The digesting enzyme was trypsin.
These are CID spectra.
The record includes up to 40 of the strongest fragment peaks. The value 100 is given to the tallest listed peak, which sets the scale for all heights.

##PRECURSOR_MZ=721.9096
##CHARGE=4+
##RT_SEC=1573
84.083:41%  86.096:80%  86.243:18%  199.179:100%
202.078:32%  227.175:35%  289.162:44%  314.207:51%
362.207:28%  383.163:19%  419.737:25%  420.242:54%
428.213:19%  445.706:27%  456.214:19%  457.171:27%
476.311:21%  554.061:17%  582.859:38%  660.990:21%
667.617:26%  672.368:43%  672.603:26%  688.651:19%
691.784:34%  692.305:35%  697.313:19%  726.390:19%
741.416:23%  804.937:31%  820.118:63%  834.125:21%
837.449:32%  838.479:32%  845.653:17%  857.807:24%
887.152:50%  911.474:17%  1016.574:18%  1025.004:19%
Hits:
* LLSISNTLHLVSPAKTEEIPPLIENR	0.60
Observed mass: 2883.609 Da
Peak identities: immonium L/I (86.096), a2 (199.179), b2 (227.175), y2 (289.162), b3 (314.207), y6-H2O++ (362.207), y7++ (419.737), y6 (741.416), y22+++ (820.118), y7 (838.479), y23+++ (857.807)